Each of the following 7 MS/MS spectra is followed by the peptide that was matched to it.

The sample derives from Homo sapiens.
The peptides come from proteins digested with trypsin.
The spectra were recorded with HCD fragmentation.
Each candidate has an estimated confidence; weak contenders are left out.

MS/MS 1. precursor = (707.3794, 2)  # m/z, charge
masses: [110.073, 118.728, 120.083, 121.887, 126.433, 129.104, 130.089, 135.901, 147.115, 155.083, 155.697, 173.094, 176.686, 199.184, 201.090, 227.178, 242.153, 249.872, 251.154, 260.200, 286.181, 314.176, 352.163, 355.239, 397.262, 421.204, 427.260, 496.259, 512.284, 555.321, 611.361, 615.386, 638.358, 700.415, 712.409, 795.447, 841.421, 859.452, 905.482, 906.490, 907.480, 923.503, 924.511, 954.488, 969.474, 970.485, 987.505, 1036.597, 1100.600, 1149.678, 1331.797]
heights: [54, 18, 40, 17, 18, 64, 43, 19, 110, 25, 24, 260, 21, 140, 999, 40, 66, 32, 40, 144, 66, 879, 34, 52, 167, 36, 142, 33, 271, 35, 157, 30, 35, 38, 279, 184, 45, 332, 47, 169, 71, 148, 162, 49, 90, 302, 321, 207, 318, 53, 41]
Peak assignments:
mz,ion
147.115,y1 +K
260.200,y2 +L
397.262,y3 +H
512.284,y4 +D
611.361,y5 +V
712.409,y6 +T
859.452,y7 +M[+15.9949]
987.505,y8 +Q
1100.600,y9 +L
201.090,b2 +AE
314.176,b3 +I
427.260,b4 +L
555.321,b5 +Q
129.104,y1-18
130.089,y1-17
795.447,y7-64
923.503,y8-64
970.485,y8-17
1036.597,y9-64
1149.678,y10-64
638.358,b6-64
173.094,a2
286.181,a3
199.184,internal IL-28
227.178,internal IL
242.153,internal LQ
251.154,internal HL
355.239,internal ILQ
110.073,imm(H)
924.511,y8-64 M+1
Call: AEILQM[+15.9949]TVDHLK (99%)
Precursor mass error: +7.7 ppm
Explained intensity: 87%
Neutral mass: 1412.744 Da

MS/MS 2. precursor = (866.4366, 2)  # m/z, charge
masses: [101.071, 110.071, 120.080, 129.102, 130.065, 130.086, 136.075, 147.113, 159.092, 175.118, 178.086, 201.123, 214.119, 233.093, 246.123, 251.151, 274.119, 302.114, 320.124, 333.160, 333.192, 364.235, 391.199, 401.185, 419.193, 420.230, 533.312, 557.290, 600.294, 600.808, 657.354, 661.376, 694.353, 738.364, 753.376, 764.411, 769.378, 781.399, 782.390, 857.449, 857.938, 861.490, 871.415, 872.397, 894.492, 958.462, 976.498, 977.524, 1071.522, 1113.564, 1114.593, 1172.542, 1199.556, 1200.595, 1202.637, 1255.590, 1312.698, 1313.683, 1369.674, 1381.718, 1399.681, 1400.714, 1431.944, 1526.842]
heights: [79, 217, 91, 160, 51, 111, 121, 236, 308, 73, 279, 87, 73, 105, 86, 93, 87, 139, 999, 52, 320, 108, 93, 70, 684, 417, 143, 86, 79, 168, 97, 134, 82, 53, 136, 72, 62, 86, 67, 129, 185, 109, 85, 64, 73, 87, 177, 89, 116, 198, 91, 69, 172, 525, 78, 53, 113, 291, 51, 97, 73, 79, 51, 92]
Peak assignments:
mz,ion
147.113,y1 +K
333.192,y2 +W
420.230,y3 +S
533.312,y4 +I
661.376,y5 +Q
861.490,y7 +SI
976.498,y8 +D
1113.564,y9 +H
557.290,y9^2
1200.595,y10 +S
600.808,y10^2
1313.683,y11 +I
657.354,y11^2
320.124,b2 +[+42.0106]-YN
419.193,b3 +V
1071.522,b9
1199.556,b10 +Q
600.294,b10^2
1399.681,b12 +IS
129.102,y1-18
130.086,y1-17
302.114,b2-18
401.185,b3-18
738.364,b6-18
178.086,a1
391.199,a3
857.449,precursor-18^2
857.938,precursor-17^2
201.123,internal IS
214.119,internal NV
246.123,internal SW-28
274.119,internal SW
101.071,imm(Q)
110.071,imm(H)
136.075,imm(Y)
159.092,imm(W)
Call: [+42.0106]-YNVISHDSIQISWK (99%)
Precursor mass error: -2.4 ppm
Explained intensity: 76%
Species: Homo sapiens
Neutral mass: 1730.859 Da

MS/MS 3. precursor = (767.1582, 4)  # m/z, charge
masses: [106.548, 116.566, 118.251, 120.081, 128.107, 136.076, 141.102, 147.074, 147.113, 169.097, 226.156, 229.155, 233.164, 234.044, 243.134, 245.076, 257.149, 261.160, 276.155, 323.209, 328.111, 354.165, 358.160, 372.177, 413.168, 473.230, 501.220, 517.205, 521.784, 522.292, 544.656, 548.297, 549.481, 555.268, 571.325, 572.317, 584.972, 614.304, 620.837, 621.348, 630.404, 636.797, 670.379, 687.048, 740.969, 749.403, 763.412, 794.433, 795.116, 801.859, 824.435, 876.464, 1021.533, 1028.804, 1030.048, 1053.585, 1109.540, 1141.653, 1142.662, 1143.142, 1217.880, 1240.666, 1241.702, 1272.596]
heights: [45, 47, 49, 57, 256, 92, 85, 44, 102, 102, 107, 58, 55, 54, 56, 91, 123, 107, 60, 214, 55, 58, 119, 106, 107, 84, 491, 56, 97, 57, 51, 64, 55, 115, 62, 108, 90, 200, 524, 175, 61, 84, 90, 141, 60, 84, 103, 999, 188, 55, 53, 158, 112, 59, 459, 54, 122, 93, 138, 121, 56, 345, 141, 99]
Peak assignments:
mz,ion
147.113,y1 +K
276.155,y2 +E
572.317,y10^2
1240.666,y11 +P
620.837,y11^2
670.379,y12^2 +V
763.412,y14^2 +GE
876.464,y16^2 +PE
1030.048,y19^2 +PPL
794.433,y22^3 +PPK
257.149,b2 +[+42.0106]-LT
372.177,b3 +D
501.220,b4 +E
614.304,b5 +L
1021.533,y19-17^2
354.165,b3-18
128.107,a1
229.155,a2
141.102,internal AP-28
169.097,internal AP
226.156,internal PK
243.134,internal EL
245.076,internal DE
323.209,internal PPK
358.160,internal DEL
413.168,internal PEGE
Call: [+42.0106]-LTDELAPPKPPLPEGEVPPPRPPPPEEK (90%)
Precursor mass error: -2.7 ppm
Explained intensity: 63%
Species: Homo sapiens
Neutral mass: 3064.604 Da

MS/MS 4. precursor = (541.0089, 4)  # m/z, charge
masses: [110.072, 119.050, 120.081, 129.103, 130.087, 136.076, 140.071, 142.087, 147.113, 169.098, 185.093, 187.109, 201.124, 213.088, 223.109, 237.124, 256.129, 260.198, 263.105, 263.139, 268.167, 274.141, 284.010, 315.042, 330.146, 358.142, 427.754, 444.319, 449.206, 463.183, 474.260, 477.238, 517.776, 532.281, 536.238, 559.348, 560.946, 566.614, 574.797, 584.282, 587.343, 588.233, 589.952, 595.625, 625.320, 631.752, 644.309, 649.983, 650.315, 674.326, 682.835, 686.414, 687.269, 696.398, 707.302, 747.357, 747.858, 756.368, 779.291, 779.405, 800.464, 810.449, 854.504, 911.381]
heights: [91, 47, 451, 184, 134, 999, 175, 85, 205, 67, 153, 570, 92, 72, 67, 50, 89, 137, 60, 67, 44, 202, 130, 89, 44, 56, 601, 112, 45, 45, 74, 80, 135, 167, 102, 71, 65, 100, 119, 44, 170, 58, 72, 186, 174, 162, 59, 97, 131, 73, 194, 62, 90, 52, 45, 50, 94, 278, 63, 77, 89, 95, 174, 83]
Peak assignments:
mz,ion
147.113,y1 +K
260.198,y2 +L
444.319,y4 +AL
559.348,y5 +D
810.449,y7 +NH
474.260,y8^2 +H
517.776,y9^2 +S
574.797,y10^2 +N
625.320,y11^2 +T
682.835,y12^2 +D
756.368,y13^2 +F
650.315,b5
129.103,y1-18
130.087,y1-17
674.326,y12-17^2
747.357,y13-18^2
747.858,y13-17^2
263.105,internal FD
110.072,imm(H)
120.081,imm(F)
136.076,imm(Y)
Call: [+42.0106]-QTYSKFDTNSHNHDALLK (85%)
Precursor mass error: -7.9 ppm
Explained intensity: 44%
Neutral mass: 2160.006 Da

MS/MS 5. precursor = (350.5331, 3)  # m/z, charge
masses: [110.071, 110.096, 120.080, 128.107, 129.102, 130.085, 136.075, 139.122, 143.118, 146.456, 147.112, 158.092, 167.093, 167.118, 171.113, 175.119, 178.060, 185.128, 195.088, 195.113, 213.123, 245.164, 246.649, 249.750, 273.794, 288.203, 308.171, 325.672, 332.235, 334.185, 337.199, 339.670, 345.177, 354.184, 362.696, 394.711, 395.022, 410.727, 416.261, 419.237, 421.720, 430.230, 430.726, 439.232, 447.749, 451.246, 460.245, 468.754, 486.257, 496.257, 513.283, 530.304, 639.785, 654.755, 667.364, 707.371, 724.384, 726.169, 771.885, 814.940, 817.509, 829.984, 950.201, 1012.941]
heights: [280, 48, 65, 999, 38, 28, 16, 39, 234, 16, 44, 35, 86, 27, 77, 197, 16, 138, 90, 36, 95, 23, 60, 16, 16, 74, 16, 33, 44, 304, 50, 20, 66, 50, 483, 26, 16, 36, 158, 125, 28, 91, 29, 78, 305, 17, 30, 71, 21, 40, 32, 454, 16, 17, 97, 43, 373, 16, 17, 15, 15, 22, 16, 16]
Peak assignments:
mz,ion
175.119,y1 +R
288.203,y2 +I
416.261,y3 +Q
530.304,y4 +N
667.364,y5 +H
334.185,y5^2
724.384,y6 +G
362.696,y6^2
419.237,y7^2 +L
447.749,y8^2 +G
213.123,b2 +[+42.0106]-LG
158.092,y1-17
325.672,y5-17^2
354.184,y6-17^2
410.727,y7-17^2
439.232,y8-17^2
195.113,b2-18
128.107,a1
185.128,a2
143.118,internal GL-28
167.093,internal GH-28
171.113,internal GL
195.088,internal GH
308.171,internal LGH
110.071,imm(H)
Call: [+42.0106]-LGLGHNQIR (99%)
Precursor mass error: -0.3 ppm
Explained intensity: 80%
Species: Homo sapiens
Neutral mass: 1048.577 Da

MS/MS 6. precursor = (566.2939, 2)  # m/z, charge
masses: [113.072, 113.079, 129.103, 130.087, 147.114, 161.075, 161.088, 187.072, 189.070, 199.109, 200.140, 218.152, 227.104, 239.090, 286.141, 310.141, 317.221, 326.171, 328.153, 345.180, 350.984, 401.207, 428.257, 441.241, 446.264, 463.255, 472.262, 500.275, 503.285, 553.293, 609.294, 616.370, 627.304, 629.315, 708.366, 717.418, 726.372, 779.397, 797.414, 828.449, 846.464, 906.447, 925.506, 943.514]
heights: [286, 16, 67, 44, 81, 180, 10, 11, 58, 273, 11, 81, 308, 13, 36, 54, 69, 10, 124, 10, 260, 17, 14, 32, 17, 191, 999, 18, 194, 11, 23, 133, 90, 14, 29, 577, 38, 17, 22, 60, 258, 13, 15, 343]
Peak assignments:
mz,ion
147.114,y1 +K
218.152,y2 +A
317.221,y3 +V
446.264,y4 +Q[+0.9840]
503.285,y5 +G
616.370,y6 +L
717.418,y7 +T
846.464,y8 +E
943.514,y9 +P
472.262,y9^2
189.070,b2 +GM
129.103,y1-18
130.087,y1-17
200.140,y2-18
428.257,y4-18
828.449,y8-18
925.506,y9-18
463.255,y9-18^2
161.075,a2
187.072,internal GQ[+0.9840]
199.109,internal PE-28
227.104,internal PE
286.141,internal GQ[+0.9840]V
310.141,internal PET-18
328.153,internal PET
401.207,internal ETLG
441.241,internal PETL
627.304,internal PETLGQ[+0.9840]
Call: GMPETLGQ[+0.9840]VAK (99%)
Precursor mass error: +8.0 ppm
Explained intensity: 85%
Species: Homo sapiens
Neutral mass: 1130.573 Da

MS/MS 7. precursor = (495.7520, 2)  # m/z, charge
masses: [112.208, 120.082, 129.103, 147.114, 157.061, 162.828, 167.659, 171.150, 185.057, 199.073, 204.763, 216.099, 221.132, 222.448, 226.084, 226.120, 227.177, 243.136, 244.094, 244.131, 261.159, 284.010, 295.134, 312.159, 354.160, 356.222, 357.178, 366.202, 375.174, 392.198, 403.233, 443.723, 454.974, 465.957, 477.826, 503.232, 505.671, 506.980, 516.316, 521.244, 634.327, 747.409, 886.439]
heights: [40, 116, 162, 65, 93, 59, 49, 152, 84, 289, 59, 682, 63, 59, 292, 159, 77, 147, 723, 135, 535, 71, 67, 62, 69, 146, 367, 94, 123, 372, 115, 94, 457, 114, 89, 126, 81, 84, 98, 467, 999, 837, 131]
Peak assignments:
mz,ion
147.114,y1 +K
261.159,y2 +N
392.198,y3 +M
521.244,y4 +E
634.327,y5 +L
747.409,y6 +I
244.094,b2 +NE
357.178,b3 +I
129.103,y1-18
244.131,y2-17
375.174,y3-17
503.232,y4-18
226.084,b2-18
216.099,a2
227.177,internal IL
243.136,internal EI
356.222,internal EIL
Call: NEILEMNK (99%)
Precursor mass error: +4.3 ppm
Explained intensity: 69%
Species: Homo sapiens
Neutral mass: 989.489 Da